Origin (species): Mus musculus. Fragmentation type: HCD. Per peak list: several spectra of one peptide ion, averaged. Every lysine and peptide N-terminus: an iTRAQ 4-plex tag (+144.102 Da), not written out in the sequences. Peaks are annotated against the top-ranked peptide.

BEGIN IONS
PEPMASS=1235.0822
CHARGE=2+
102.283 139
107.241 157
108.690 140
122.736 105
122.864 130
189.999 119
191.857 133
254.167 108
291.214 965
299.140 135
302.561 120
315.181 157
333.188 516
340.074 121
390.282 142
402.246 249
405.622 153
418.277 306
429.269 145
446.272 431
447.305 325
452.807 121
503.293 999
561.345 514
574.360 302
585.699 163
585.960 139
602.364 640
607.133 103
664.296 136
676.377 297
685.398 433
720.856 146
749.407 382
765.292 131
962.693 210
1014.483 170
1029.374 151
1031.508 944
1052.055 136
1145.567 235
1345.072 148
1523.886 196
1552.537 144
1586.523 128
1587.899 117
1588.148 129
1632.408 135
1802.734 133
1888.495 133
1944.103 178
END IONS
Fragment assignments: {"291.21": "y1", "390.28": "y2", "447.31": "y3", "561.35": "y4", "676.38": "y5", "1031.51": "y8", "1145.57": "y9", "720.86": "y12^2", "333.19": "b2", "446.27": "b3", "503.29": "b4", "602.36": "b5", "749.41": "b6", "1014.48": "y8-NH3", "315.18": "b2-H2O", "685.40": "b6-CH4SO", "418.28": "a3", "574.36": "a5"}
Proposed peptides:
1. STIGVM[Oxidation]VT[Phospho]ASHNPEEDNGVK [about even]
2. STIGVM[Oxidation]VTAS[Phospho]HNPEEDNGVK [about even]
The fragments leave the site open.
From protein: Phosphoacetylglucosamine mutase (Pgm3, Q9CYR6)
Residues: 55-74
Taxon: Mus musculus